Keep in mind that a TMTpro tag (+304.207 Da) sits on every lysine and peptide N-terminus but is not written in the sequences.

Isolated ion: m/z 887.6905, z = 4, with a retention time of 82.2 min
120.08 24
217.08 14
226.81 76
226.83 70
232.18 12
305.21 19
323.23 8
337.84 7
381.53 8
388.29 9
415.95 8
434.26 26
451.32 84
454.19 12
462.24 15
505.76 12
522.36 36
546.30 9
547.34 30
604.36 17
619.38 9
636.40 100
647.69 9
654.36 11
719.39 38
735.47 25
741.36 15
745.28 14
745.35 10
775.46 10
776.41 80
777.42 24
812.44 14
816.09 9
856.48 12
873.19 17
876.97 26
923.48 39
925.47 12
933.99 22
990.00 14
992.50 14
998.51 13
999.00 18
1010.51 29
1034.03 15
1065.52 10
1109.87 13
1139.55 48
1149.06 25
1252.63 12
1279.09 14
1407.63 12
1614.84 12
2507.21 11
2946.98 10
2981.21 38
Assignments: 451.32 (y1), 522.36 (y2), 636.40 (y3), 735.47 (y4), 812.44 (y11^2+), 933.99 (y13^2+), 1034.03 (y15^2+), 434.26 (b1), 547.34 (b2), 604.36 (b3), 719.39 (b4), 776.41 (b5), 923.48 (b6), 1010.51 (b7), 1139.55 (b8), 1252.63 (b9), 619.38 (y3-NH3), 925.47 (y13-NH3^2+), 990.00 (y14-NH3^2+), 992.50 (b7-H2O), 217.08 (SE internal), 120.08 (imm(F)), 305.21 (cleaved tag)
Best candidate: EIGN[+0.9840]GFSELNDAEDQAERFQEQVNAK (prob. 0.99)
PTMs: deamidation on N4
Calculated monoisotopic mass: 3546.7360 Da
Stretches of unproven order: N10-D11, A12-E13, D14-Q15, A16-Q22

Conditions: Proteolysis: trypsin. The experiment used Orbitrap Fusion Lumos as its mass spectrometer.